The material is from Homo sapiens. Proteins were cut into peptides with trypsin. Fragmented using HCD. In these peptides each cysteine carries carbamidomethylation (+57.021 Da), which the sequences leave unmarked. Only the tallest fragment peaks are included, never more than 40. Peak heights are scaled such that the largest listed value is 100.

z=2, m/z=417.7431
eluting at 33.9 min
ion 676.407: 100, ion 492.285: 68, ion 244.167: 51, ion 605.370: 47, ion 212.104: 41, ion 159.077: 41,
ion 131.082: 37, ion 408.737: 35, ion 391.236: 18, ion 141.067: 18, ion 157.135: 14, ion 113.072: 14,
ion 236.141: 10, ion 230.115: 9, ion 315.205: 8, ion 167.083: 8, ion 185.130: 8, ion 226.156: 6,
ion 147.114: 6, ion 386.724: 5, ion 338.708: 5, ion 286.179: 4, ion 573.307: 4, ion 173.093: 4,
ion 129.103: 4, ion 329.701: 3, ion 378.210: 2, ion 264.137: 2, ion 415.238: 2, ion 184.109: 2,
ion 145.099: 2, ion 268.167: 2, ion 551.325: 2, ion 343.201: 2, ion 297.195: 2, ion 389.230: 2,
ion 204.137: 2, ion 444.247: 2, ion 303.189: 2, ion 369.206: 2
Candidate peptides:
1. GTAITFPK	99%
Modified residues: none
Elemental formula: C39H63N9O11
Theoretical neutral mass: 833.4647 Da
Protein: tRNA (adenine(58)-N(1))-methyltransferase, mitochondrial (TRMT61B, Q9BVS5)
Protein positions: 226-233
Precursor neutral mass: 833.472 Da
Marked peaks:
147.114,y1
244.167,y2
391.236,y3
492.285,y4
605.370,y5
303.189,y5(2+)
676.407,y6
338.708,y6(2+)
389.230,y7(2+)
159.077,b2
230.115,b3
343.201,b4
444.247,b5
129.103,y1-H2O
226.156,y2-H2O
329.701,y6-H2O(2+)
141.067,b2-H2O
212.104,b3-H2O
573.307,b6-H2O
131.082,a2
315.205,a4
408.737,parent-H2O(2+)
145.099,internal TA-CO
157.135,internal AI-CO
173.093,internal TA
185.130,internal AI
268.167,internal TAI-H2O
286.179,internal TAI